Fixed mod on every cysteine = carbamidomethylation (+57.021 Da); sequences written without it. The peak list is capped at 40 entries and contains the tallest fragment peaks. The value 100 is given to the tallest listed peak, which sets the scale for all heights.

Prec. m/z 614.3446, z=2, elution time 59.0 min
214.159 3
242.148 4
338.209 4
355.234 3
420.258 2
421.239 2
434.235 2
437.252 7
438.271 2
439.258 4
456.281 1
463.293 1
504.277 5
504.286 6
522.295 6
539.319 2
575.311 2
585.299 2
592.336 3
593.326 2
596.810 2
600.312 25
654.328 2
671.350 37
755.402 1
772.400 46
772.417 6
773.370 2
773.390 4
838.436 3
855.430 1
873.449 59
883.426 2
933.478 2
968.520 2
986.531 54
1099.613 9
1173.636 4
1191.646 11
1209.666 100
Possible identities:
* QLLTTAYYVR (prob. 0.99)
Molecular formula: C57H90N14O16
Theoretical neutral mass: 1226.6659 Da
Precursor mass error: +7.1 ppm
Backbone bonds with an ion: 7 of 9
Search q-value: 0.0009
Neutral mass: 1226.675 Da
Specificity: one end was not made by the enzyme
Fragment annotation:
mz,ion
242.148,b2
338.209,b3-NH3
355.234,b3
437.252,y3
438.271,b4-H2O
439.258,b4-NH3
456.281,b4
539.319,b5-H2O
600.312,y4
654.328,y5-NH3
671.350,y5
772.400,y6
855.430,y7-H2O
873.449,y7
968.520,y8-H2O
986.531,y8
1099.613,y9

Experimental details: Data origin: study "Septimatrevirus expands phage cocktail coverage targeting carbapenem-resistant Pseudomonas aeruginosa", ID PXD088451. The peptides come from proteins digested with trypsin. For these measurements the instrument was timsTOF HT.